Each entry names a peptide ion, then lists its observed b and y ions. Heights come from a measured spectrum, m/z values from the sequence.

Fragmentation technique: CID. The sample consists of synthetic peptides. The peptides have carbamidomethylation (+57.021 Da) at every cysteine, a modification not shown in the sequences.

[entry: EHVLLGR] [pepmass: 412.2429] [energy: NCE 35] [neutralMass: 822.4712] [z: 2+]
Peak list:
175.12:40 = y1
232.14:699 = y2
240.13:30 = b4(2+)
267.11:350 = b2
325.19:20 = b6(2+)
345.22:529 = y3
347.72:719 = y6(2+)
366.18:310 = b3
458.31:839 = y4
479.26:70 = b4
557.38:999 = y5
592.35:50 = b5
649.37:20 = b6
694.44:10 = y6
END

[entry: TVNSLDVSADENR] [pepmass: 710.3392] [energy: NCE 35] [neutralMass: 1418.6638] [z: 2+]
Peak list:
289.16:64 = y2
315.17:64 = b3
402.20:53 = b4
418.20:96 = y3
453.20:11 = y8(2+)
509.74:21 = y9(2+)
515.28:96 = b5
533.23:244 = y4
553.26:21 = y10(2+)
604.27:276 = y5
610.28:478 = y11(2+)
630.31:170 = b6
659.82:106 = y12(2+)
691.30:999 = y6
729.38:159 = b7
790.37:266 = y7
816.41:96 = b8
887.45:64 = b9
905.40:861 = y8
1002.47:64 = b10
1018.48:149 = y9
1105.51:138 = y10
1131.52:42 = b11
1219.55:234 = y11
1245.56:21 = b12
END

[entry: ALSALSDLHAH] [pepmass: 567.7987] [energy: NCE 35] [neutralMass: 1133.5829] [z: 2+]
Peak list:
185.13:60 = b2
227.11:60 = y2
272.16:80 = b3
340.16:30 = y6(2+)
343.20:130 = b4
364.17:120 = y3
396.70:110 = y7(2+)
432.22:80 = y8(2+)
454.75:20 = b9(2+)
456.28:160 = b5
475.74:999 = y9(2+)
477.26:190 = y4
490.26:10 = b10(2+)
532.28:100 = y10(2+)
543.31:50 = b6
592.28:220 = y5
658.34:50 = b7
679.32:959 = y6
771.42:40 = b8
792.40:460 = y7
863.44:150 = y8
908.48:60 = b9
950.47:360 = y9
979.52:80 = b10
END

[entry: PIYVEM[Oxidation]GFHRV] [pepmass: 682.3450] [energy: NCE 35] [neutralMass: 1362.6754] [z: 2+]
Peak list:
211.14:100 = b2
274.19:160 = y2
374.21:280 = b3
381.69:10 = y6(2+)
411.25:230 = y3
446.21:50 = y7(2+)
473.28:110 = b4
495.74:30 = y8(2+)
545.75:230 = b9(2+)
558.31:70 = y4
577.28:879 = y9(2+)
602.32:180 = b5
615.34:280 = y5
623.81:999 = b10(2+)
633.82:120 = y10(2+)
749.35:50 = b6
762.37:240 = y6
806.38:20 = b7
891.41:420 = y7
953.44:80 = b8
990.48:280 = y8
1090.50:200 = b9
1153.55:370 = y9
1266.63:10 = y10
END